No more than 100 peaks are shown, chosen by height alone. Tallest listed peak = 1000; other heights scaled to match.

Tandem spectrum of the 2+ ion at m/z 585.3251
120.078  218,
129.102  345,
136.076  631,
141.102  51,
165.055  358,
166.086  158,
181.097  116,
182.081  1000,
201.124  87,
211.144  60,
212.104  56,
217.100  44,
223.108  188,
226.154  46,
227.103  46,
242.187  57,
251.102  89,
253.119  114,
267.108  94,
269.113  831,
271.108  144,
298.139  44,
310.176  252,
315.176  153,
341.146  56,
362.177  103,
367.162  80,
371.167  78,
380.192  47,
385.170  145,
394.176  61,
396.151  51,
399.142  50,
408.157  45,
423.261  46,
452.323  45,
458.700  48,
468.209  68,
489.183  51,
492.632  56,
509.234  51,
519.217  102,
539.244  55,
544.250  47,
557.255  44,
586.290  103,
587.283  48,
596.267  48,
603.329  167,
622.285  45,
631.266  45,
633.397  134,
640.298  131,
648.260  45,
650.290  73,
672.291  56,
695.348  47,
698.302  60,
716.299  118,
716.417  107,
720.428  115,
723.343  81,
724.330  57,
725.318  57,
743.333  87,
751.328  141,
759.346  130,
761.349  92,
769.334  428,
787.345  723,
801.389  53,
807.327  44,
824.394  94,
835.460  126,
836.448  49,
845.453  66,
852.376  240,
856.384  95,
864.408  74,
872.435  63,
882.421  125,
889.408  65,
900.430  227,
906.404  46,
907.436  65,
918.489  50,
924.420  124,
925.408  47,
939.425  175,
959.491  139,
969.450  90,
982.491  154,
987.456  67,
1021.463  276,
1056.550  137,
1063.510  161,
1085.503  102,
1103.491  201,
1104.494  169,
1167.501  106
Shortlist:
  LPNEIAIRPM(ox) | 0.75
Precursor neutral mass: 1168.636 Da
Matched peaks:
ion	m/z
y5	603.329
y6	716.417
y7	845.453
y8	959.491
y9	1056.550
b2	211.144
Likely interfering peptide: M(ox)PYLEHESF, 2+, precursor 584.76. Ions: y1 166.086, y2 253.119, b3 408.157, y4 519.217, y5 648.260, b5 650.290, y6 761.349, b6 787.345, y8 1021.463

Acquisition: The sample comes from Homo sapiens. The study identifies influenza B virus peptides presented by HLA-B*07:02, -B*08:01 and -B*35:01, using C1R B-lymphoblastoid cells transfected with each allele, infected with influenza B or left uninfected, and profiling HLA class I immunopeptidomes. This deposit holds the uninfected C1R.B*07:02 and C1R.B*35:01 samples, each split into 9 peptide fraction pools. Conditions of this sample: strain: C1R.B*35:01; material: B-lymphoblastoid cells; genotype: transfected with HLA-B*35:01; treatment: uninfected; extract: HLA class I peptides immunopurified with W6/32 antibody; fraction: pool 1. Keep in mind that nobody digested this sample with a protease before measuring it. Spectra from Q Exactive.